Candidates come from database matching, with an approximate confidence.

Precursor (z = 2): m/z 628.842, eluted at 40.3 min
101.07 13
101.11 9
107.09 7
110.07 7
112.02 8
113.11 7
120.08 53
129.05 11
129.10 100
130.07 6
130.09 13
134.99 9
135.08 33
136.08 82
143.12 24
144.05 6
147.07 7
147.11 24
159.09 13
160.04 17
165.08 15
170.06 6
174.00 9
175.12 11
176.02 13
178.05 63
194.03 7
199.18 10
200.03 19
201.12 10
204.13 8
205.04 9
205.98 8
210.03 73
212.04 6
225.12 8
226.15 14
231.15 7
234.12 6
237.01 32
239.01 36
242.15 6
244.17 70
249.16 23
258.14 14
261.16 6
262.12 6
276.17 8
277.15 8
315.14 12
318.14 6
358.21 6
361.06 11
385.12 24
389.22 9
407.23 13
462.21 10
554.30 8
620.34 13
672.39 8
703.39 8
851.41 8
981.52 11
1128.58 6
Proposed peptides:
1. KFWQIFYPK (confidence 0.99)
Mods: none; Chemical formula: C66H89N13O12; Theoretical neutral mass: 1255.6754 Da; Bond coverage: 6 of 8; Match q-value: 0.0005; Observed mass: 1255.669 Da; Stretches of unproven order: W3-I5
Ion assignments:
147.11,y1
244.17,y2
407.23,y3
554.30,y4
981.52,y7
1128.58,y8
276.17,b2
703.39,b5
129.10,y1-H2O
130.09,y1-NH3
226.15,y2-H2O
389.22,y3-H2O
101.11,a1
462.21,int FWQ
101.07,imm Q
120.08,imm F
136.08,imm Y
159.09,imm W

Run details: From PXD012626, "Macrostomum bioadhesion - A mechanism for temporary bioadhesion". The sample originates from Macrostomum lignano. Sample conditions: strain: DV1; material: adhesive footprints. The protease used was trypsin. Fragment spectra were generated by HCD and measured on Q Exactive.